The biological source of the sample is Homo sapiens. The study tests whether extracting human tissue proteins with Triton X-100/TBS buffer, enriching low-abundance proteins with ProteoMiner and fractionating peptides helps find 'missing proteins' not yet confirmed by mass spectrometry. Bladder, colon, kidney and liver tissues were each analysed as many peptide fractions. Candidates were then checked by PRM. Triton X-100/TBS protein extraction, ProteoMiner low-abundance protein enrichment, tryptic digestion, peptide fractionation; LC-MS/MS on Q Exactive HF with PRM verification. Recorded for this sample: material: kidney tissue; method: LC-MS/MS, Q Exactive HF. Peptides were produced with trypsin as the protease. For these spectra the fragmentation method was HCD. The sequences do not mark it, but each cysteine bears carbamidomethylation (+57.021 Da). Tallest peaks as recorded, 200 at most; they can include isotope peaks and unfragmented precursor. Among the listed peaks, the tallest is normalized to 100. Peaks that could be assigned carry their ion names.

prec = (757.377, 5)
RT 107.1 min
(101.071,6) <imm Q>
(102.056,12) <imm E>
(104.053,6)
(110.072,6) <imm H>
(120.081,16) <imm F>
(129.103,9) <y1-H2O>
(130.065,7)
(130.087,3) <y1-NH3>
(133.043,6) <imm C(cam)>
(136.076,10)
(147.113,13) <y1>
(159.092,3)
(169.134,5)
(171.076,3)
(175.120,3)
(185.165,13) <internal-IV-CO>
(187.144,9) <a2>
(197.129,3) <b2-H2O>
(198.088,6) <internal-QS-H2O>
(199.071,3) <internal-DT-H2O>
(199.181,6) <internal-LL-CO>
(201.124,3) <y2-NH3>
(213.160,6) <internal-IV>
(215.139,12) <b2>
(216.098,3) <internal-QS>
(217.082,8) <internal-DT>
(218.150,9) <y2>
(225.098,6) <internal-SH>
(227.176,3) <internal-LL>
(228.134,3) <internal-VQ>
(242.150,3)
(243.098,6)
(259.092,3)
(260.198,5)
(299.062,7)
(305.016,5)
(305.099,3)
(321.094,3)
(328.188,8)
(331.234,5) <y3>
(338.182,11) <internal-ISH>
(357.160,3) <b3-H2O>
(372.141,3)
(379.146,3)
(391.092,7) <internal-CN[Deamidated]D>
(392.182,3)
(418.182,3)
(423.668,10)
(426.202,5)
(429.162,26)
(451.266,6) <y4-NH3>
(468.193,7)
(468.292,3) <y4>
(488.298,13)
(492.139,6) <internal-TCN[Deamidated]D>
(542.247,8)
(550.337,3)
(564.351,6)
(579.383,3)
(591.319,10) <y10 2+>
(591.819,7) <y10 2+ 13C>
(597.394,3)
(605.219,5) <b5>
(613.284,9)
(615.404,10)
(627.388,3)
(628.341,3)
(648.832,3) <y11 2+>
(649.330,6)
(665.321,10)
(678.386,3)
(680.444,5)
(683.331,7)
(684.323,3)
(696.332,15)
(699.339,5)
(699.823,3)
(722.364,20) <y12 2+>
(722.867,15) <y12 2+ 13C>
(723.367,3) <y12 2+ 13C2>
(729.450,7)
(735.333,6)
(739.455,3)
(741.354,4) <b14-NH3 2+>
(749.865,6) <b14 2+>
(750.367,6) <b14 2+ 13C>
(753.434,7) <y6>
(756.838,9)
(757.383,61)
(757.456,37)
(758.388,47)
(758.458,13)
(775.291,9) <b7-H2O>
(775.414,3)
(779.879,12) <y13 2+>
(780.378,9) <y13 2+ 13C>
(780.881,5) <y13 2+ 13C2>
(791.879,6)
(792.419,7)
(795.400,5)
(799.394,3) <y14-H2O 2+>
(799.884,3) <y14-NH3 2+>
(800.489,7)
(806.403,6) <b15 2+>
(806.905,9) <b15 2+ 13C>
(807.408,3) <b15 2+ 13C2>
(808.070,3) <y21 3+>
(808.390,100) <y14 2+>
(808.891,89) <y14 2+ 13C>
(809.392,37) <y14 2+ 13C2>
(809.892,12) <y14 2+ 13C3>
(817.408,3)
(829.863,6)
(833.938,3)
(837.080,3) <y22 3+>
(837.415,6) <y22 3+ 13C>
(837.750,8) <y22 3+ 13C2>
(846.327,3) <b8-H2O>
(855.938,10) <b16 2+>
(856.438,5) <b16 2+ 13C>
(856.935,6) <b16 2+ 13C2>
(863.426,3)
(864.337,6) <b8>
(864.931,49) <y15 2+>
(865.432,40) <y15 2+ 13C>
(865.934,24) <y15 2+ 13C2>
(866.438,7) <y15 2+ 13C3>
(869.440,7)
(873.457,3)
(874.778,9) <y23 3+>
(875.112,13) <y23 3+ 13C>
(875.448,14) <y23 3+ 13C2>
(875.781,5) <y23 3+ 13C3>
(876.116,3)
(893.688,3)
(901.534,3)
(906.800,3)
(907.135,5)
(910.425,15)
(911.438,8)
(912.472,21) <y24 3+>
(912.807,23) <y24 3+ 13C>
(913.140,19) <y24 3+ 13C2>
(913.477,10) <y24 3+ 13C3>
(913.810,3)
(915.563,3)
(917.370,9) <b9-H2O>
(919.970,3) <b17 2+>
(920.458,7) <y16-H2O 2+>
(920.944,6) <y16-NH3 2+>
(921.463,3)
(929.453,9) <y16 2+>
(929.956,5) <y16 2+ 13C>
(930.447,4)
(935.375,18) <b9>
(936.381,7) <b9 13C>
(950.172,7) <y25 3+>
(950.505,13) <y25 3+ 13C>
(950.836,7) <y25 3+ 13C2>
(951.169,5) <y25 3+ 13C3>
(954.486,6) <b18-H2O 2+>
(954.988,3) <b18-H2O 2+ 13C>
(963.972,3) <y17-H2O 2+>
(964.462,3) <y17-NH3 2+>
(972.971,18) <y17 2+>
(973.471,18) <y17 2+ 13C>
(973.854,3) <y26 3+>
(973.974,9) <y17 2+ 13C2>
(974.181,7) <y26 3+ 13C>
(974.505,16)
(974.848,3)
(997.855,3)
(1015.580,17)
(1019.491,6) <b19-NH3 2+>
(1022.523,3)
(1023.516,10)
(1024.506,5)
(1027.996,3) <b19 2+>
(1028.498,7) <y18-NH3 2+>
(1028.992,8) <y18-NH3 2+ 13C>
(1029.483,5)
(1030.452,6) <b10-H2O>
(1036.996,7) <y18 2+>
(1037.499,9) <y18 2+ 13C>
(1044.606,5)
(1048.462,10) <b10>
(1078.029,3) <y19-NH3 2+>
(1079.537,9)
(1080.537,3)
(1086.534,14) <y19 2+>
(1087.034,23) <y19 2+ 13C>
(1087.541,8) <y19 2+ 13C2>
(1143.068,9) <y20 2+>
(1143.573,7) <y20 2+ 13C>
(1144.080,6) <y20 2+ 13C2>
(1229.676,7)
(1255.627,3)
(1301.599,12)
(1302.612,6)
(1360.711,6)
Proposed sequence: LTCN[Deamidated]DTSAALLISHIVQSEIGDFDEALDREHLAK (confident)
Formula: C162H260N44O58S; Calculated mass: 3781.8469 Da; Share of listed intensity explained: 64%; Measured neutral mass: 3781.849 Da; Stretches of unproven order: L1-T2, C3-D5, T6-A8, E25-D28, R29-E30